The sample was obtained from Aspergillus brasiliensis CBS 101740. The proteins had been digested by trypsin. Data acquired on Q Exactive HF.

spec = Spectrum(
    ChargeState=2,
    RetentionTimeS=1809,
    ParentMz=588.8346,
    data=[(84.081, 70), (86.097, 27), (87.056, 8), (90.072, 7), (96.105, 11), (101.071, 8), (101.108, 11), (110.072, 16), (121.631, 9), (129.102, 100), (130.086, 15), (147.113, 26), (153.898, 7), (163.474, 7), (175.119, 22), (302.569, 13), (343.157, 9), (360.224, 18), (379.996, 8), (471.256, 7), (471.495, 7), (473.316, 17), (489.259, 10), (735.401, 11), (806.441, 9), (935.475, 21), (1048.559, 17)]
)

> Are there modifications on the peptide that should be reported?
None.

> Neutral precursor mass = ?
1175.655 Da, calculated as (m/z − 1.00728) × 2.

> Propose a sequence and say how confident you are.
  KLEAFVENVK (confident)

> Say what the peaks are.
mz,ion
147.113,y1
360.224,y3
489.259,y4
735.401,y6
806.441,y7
935.475,y8
1048.559,y9
129.102,y1-H2O
130.086,y1-NH3
471.256,y4-H2O
101.108,a1
343.157,internal VEN
84.081,Imm-K-NH3
86.097,Imm-L/I
87.056,Imm-N

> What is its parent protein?
VWFA domain-containing protein (ASPBRDRAFT_132023, A0A1L9UBC7), residues 154 to 163.